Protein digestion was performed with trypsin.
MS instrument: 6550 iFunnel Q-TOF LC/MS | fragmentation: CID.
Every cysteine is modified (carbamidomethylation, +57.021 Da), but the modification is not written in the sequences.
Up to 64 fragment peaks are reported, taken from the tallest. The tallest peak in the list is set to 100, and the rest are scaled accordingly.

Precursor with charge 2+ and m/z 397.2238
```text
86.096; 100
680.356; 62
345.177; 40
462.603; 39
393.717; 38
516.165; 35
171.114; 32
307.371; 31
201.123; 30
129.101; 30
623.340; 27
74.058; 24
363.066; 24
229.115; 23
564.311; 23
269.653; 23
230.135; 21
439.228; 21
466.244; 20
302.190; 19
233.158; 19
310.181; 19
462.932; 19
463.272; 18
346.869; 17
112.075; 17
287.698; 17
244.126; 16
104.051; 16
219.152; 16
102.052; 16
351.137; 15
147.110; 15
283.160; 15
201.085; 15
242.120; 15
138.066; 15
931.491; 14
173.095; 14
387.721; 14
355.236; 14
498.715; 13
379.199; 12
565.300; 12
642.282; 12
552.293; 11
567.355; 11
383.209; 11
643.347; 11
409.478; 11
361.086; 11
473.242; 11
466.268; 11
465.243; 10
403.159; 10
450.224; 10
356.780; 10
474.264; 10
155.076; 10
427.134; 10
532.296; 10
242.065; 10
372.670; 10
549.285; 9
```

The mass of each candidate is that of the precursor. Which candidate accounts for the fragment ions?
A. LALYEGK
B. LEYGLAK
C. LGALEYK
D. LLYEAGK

C - LGALEYK. Compare the matched b and y ions: 2 for A, 2 for B, 7 for C and 2 for D.

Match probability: 0.90
Ions assigned:
ion	m/z
immonium L/I	86.096
y1-H2O	129.101
y1	147.110
b2	171.114
y2	310.181
b4	355.236
b5-H2O	466.268
y4	552.293
y5	623.340
y6	680.356